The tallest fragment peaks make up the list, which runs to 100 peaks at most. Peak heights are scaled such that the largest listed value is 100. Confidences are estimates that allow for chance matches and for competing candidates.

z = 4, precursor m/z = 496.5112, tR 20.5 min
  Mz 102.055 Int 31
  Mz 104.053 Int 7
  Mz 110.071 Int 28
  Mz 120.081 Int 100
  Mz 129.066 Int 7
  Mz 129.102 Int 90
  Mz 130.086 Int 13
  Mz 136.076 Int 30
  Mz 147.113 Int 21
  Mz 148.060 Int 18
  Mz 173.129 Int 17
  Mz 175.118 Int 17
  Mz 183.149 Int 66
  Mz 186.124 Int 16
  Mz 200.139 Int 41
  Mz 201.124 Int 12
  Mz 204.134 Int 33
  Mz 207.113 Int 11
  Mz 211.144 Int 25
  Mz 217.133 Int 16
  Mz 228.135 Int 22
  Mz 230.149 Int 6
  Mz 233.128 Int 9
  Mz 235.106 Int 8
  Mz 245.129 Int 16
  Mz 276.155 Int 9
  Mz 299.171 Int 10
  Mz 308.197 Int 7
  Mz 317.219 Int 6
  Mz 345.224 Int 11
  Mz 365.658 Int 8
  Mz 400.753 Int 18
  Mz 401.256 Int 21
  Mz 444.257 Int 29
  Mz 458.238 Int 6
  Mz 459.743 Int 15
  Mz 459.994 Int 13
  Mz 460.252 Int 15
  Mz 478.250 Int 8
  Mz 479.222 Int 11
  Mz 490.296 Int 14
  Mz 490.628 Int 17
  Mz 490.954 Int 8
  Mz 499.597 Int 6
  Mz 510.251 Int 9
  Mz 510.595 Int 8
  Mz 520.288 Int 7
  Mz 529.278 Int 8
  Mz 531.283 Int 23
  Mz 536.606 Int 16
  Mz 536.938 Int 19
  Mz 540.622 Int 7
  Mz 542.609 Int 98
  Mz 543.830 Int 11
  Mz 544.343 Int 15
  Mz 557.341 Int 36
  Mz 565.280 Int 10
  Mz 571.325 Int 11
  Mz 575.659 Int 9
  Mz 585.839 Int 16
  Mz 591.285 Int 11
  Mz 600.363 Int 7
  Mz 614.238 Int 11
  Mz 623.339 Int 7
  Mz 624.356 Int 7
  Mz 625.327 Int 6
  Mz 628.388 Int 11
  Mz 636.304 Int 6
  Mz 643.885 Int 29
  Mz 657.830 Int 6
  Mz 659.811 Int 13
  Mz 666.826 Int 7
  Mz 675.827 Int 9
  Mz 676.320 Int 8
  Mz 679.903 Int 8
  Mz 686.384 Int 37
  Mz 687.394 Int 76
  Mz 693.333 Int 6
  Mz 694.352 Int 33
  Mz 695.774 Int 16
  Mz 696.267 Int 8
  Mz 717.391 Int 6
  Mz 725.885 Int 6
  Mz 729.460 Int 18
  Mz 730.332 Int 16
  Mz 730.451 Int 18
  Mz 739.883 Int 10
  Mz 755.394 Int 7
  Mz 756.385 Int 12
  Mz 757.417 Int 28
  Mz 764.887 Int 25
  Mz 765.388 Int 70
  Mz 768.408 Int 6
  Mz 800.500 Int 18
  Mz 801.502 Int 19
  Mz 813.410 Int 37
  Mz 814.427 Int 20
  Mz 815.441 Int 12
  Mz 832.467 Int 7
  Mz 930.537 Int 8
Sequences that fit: {"FPLPPLHSGKTNESTTKE": 0.99}
Elemental formula: C88H139N23O29; Bonds covered: 10 of 17; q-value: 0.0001; Protein's organism: Akkermansia muciniphila; Measured neutral mass: 1982.016 Da; Residues whose order the peaks leave open: P5-L6, S8-E13
Fragment annotation:
* 102.055 = imm. E
* 110.071 = imm. H
* 120.081 = imm. F
* 148.060 = y1
* 217.133 = a2
* 245.129 = b2
* 276.155 = y2
* 308.197 = PLP internal
* 459.743 = y17++++
* 459.994 = y17++++ iso1
* 478.250 = y4
* 542.609 = y15+++
* 565.280 = y5
* 591.285 = y11++
* 659.811 = y12++
* 676.320 = y6-H2O
* 764.887 = y14++
* 813.410 = y15++
Probable second peptide in the scan: RLSSLEAGKNLLGK, 3+, precursor 495.96. Ions: y1 147.113, y2 204.134, y3 317.219, b4 444.257, y5 544.343, b5 557.341, b6 686.384, y7 729.460, b7 757.417, y8 800.500

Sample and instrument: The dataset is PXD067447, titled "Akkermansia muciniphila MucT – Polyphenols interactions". The sample was prepared from Akkermansia muciniphila ATCC BAA-835. Conditions of this sample: strain: MucT (ATCC BAA-835); material: cells; medium: basal medium; treatment: vehicle control; time: 12 h. For digestion, trypsin was used. The spectra come from Orbitrap Exploris 480, and fragmentation was by HCD.